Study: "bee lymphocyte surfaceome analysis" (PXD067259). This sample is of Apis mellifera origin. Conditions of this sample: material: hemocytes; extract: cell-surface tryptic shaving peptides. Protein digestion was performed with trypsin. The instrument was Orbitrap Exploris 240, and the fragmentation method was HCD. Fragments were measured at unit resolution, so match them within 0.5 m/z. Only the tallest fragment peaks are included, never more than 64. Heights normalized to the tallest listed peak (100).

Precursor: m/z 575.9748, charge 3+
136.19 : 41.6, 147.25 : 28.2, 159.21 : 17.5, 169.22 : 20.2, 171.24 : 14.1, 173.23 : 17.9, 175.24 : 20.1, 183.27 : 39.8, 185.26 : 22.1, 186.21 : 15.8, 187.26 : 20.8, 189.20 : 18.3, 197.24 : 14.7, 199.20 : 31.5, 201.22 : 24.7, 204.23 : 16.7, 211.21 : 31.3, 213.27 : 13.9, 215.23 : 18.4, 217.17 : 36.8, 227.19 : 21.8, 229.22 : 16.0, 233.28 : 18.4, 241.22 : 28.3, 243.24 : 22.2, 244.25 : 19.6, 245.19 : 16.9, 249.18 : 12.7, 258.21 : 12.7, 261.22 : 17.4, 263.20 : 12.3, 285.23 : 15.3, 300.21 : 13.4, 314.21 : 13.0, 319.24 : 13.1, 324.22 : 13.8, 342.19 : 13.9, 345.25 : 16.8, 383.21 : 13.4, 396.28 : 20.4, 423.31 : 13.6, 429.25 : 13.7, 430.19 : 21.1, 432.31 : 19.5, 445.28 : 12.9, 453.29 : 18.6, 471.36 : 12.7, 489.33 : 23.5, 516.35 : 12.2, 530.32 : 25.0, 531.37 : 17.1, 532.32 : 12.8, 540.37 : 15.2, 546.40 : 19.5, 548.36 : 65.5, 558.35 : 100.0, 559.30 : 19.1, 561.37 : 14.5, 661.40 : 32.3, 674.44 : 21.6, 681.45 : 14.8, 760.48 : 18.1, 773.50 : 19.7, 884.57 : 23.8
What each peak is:
y1	147.25
y2	204.23
y3	319.24
y4	432.31
y5	561.37
y6	674.44
y8	884.57
b2	217.17
b4	445.28
b5	558.35
b2-H2O	199.20
b5-H2O	540.37
a2	189.20
a5	530.32
b5 isotope	559.30
Top hit: SEMPLGQVPILEIDGK
Confidence: almost certain
Competing matches: nothing close
Mods: none
Chemical formula: C76H128N18O25S
Monoisotopic mass: 1724.9019 Da
Error: +0.4 ppm
Share of listed intensity explained: 29%
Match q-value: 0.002
Protein: glutathione transferase (GstS1, C3VMN1)
Location: 44-59
Precursor neutral mass: 1724.903 Da
Residues whose order the peaks leave open: S1-E2, M3-P4, G6-V8, P9-I10